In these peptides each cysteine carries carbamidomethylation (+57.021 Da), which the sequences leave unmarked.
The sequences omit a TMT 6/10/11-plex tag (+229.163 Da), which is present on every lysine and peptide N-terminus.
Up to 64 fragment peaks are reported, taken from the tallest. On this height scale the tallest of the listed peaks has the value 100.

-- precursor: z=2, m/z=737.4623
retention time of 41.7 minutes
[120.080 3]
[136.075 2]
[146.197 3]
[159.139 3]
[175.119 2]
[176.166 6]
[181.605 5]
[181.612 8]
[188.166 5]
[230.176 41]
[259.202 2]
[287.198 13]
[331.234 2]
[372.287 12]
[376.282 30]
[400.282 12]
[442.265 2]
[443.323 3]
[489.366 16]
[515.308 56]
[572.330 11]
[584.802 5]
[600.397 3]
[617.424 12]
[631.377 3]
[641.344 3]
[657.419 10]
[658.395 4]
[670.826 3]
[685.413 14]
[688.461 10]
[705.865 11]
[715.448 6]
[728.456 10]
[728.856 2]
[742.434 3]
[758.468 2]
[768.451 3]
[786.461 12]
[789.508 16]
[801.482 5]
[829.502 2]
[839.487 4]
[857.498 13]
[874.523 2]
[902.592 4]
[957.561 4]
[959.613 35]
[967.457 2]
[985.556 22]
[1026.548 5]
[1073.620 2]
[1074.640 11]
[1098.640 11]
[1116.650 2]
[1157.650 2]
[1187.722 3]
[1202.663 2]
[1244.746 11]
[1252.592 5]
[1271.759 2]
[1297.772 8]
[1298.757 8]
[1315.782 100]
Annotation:
y1 +K	376.28
y2 +L	489.37
y3 +Q	617.42
y4 +A	688.46
y5 +T	789.51
y6 +L	902.59
y7 +G	959.61
y8 +D	1074.64
y9 +I	1187.72
b1 +G	287.20
b2 +I	400.28
b3 +D	515.31
b4 +G	572.33
b5 +L	685.41
b6 +T	786.46
b7 +A	857.50
b8 +Q	985.56
b9 +L	1098.64
y3-17	600.40
b6-18	768.45
b7-18	839.49
a1	259.20
a2	372.29
a5	657.42
a6	758.47
a7	829.50
a8	957.56
precursor-18^2+	728.46
Shortlist:
#1 GIDGLTAQLK (confidence 0.99)
Modifications: only the fixed ones
Explained intensity: 56%
Cleavages seen: 9 of 9
Protein match: Intermembrane phospholipid transport system binding protein MlaC (mlaC, P0ADV7)
Position in protein: 189-198
Protein's organism: Escherichia coli

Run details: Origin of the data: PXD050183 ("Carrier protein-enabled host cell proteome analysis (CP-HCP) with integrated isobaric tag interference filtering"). The sample was taken from Escherichia coli. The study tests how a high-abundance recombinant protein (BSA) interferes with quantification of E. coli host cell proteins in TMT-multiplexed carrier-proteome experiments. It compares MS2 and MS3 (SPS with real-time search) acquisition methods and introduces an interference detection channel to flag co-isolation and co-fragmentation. Sample conditions: strain: DH5-alpha; material: cell lysate digest; medium: LB broth. The peptides result from digestion with trypsin. Measured on Orbitrap Fusion (HCD).